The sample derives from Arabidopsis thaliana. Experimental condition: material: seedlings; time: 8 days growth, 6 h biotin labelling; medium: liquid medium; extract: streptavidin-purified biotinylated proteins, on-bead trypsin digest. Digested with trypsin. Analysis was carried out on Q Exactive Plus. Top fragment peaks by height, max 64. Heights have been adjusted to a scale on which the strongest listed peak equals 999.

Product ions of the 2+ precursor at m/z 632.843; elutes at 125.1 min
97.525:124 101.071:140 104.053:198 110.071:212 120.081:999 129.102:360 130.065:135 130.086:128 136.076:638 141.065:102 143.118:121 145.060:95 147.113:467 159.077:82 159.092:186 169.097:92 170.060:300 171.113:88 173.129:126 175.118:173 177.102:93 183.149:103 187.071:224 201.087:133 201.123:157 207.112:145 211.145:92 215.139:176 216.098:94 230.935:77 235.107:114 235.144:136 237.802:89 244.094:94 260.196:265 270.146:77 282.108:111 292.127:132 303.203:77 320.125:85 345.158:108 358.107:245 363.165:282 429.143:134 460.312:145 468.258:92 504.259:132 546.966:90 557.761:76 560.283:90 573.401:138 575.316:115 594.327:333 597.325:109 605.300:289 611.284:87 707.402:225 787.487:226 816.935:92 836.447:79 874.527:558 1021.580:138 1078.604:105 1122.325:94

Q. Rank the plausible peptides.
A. AN[Deamidated]GFSDVITVLK - near certain

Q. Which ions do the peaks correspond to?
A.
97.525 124 ?
101.071 140 ?
104.053 198 ?
110.071 212 ?
120.081 999 immonium F
129.102 360 y1-18
130.065 135 ?
130.086 128 y1-17
136.076 638 ?
141.065 102 ?
143.118 121 ?
145.060 95 ?
147.113 467 y1
159.077 82 a2
159.092 186 ?
169.097 92 ?
170.060 300 ?
171.113 88 ?
173.129 126 ?
175.118 173 ?
177.102 93 ?
183.149 103 ?
187.071 224 b2
201.087 133 ?
201.123 157 ?
207.112 145 ?
211.145 92 ?
215.139 176 ?
216.098 94 a3
230.935 77 ?
235.107 114 ?
235.144 136 ?
237.802 89 ?
244.094 94 b3
260.196 265 y2
270.146 77 ?
282.108 111 ?
292.127 132 GFS internal
303.203 77 ?
320.125 85 N[Deamidated]GF internal
345.158 108 ?
358.107 245 ?
363.165 282 ?
429.143 134 ?
460.312 145 y4
468.258 92 ?
504.259 132 ?
546.966 90 ?
557.761 76 ?
560.283 90 ?
573.401 138 y5
575.316 115 ?
594.327 333 ?
597.325 109 y11^2+
605.300 289 ?
611.284 87 ?
707.402 225 ?
787.487 226 y7
816.935 92 ?
836.447 79 ?
874.527 558 y8
1021.580 138 y9
1078.604 105 y10
1122.325 94 ?

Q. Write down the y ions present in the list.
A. y1, y2, y4, y5, y7, y8, y9, y10 and y11.

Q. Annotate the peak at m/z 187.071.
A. m/z 187.071 is labelled b2, which refers to the first 2 residues (AN), charge 1+.

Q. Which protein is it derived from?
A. Protein arginine N-methyltransferase 1.1 (PRMT11, Q9SU94), residues 151 to 162; the same sequence is also encoded elsewhere (other genes: 2).

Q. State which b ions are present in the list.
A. b2 and b3.